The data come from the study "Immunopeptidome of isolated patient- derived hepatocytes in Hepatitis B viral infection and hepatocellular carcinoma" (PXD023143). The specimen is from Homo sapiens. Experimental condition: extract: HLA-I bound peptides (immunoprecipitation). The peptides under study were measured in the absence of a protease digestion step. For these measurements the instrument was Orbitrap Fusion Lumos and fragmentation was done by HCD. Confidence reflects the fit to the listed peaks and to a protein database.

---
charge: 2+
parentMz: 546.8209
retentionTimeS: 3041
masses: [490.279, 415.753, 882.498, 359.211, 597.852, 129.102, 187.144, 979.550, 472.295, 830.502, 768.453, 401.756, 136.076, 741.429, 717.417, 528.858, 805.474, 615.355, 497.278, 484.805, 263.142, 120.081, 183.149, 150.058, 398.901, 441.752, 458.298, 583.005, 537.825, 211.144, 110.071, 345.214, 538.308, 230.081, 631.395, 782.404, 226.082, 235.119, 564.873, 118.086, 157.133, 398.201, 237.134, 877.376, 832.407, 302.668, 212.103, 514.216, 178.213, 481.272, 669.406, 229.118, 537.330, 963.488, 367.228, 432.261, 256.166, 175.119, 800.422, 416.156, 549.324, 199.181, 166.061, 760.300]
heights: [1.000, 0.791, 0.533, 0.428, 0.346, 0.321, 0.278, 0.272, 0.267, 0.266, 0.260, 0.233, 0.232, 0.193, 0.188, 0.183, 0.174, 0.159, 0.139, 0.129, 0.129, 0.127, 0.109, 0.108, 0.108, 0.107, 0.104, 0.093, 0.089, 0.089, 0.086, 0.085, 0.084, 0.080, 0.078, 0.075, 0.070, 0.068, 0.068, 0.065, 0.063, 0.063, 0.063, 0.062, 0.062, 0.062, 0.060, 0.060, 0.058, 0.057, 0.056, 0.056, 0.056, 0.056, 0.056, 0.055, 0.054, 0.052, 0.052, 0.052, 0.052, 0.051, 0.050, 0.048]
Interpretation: LPNHRVLIM (99%)
Mods: none
Formula: C49H85N15O11S
Theoretical neutral mass: 1091.6274 Da
Cleavages seen: 7 of 8
Protein: Putative protein-lysine deacylase ABHD14B (ABHD14B, Q96IU4)
Protein positions: 175-183
Protein's organism: Homo sapiens
Order not shown by the fragments: R5-V6
Fragment ions: 110.071: imm H, 150.058: y1+, 183.149: a2+, 211.144: b2+, 212.103: int. PN, 263.142: y2+, 359.211: b6++, 415.753: b7++, 441.752: y7++, 472.295: b8++, 490.279: y8++, 538.308: prec-NH3++, 631.395: y5+, 717.417: b6+, 768.453: y6+, 830.502: b7+, 882.498: y7+, 979.550: y8+